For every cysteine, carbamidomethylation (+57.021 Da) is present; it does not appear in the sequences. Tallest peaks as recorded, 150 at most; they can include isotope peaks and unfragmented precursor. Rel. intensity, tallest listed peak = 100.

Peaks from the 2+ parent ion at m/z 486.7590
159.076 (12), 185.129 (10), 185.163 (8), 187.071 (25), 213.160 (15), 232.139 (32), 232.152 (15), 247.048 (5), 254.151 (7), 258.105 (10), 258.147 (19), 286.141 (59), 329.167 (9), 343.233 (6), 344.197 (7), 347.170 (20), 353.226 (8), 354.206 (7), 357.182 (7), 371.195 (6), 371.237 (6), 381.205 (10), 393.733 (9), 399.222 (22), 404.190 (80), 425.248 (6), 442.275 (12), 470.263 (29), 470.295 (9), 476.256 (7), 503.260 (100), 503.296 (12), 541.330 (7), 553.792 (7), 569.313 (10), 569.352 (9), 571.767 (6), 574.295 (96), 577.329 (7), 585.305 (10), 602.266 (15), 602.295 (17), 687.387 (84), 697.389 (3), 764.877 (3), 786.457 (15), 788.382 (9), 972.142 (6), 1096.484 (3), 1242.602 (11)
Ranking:
1. GEVLAVGN[Deamidated]GR 99%
Calculated mass: 971.5036 Da
Matched intensity: 70%
Cleavages seen: 7 of 9
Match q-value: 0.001
Observed mass: 971.503 Da
Matched peaks: 503.260 is y5 | 574.295 is y6 | 687.387 is y7 | 404.190 is y4 | 286.141 is b3 | 232.139 is y2 | 470.263 is b5 | 187.071 is b2 | 399.222 is b4 | 347.170 is y3 | 258.147 is a3 | 213.160 is internal-VL | 786.457 is y8 | 159.076 is a2 | 185.129 is internal-LA | 393.733 is y8(2+) | 344.197 is y7(2+)

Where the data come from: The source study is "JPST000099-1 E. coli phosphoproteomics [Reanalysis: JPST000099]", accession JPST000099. The sample is from Escherichia coli. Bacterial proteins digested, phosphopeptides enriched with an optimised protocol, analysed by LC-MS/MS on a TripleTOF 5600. Experimental condition: extract: phosphopeptide enrichment. The digestion used trypsin. The instrument was TripleTOF 5600.